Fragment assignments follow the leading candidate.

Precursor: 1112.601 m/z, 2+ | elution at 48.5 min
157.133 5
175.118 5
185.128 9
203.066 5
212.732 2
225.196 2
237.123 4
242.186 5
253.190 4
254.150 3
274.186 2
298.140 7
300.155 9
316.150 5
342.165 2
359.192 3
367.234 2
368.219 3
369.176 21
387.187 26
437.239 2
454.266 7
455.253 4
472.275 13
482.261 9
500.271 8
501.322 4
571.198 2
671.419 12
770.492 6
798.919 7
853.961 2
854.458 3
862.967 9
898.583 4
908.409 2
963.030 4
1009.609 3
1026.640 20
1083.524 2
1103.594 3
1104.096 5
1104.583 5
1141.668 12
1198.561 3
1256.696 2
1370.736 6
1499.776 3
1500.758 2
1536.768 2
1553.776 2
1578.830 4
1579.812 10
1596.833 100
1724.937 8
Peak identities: y_1 +R 175.118 | y_2 +V 274.186 | y_6 671.419 | y_7 +V 770.492 | y_8 +K 898.583 | y_9 +Q 1026.640 | y_10 +D 1141.668 | y_11 +D 1256.696 | y_12 +N 1370.736 | y_13 +E 1499.776 | y_14 +P 1596.833 | y_14++ 798.919 | y_15 +K 1724.937 | y_15++ 862.967 | y_17++ +SL 963.030 | b_2 +AL 185.128 | b_3 +D 300.155 | b_4 +S 387.187 | b_5 +L 500.271 | b_8 +KPE 854.458 | b_10 +ND 1083.524 | b_11 +D 1198.561 | b_14 +QKV 1553.776 | y_9-NH3 1009.609 | y_14-H2O 1578.830 | y_14-NH3 1579.812 | y_15-H2O++ 853.961 | b_4-H2O 369.176 | b_5-H2O 482.261 | a_2 157.133 | a_4 359.192 | a_5 472.275 | precursor-H2O++ 1103.594 | precursor-NH3++ 1104.096 | DS internal 203.066 | LK internal 242.186 | LDS-H2O internal 298.140 | LDS internal 316.150 | PENDD internal 571.198
Top candidate: ALDSLKPENDDQKVGINIVR (fairly high)
Mods: none
Formula: C95H162N28O33
Theoretical neutral mass: 2223.1859 Da
Bond coverage: 15 of 19
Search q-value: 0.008
From protein: Chaperonin GroEL (groEL, A0A1I7MYD5)
Observed mass: 2223.187 Da

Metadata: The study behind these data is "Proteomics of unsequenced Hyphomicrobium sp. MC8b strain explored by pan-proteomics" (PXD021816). Organism of origin: Hyphomicrobium sp. MC8b. Recorded for this sample: strain: MC8b; material: cells; medium: mineral minimal medium; time: exponential phase; genome: PRJEB40967. Digestion: trypsin. The instrument used was Q Exactive HF.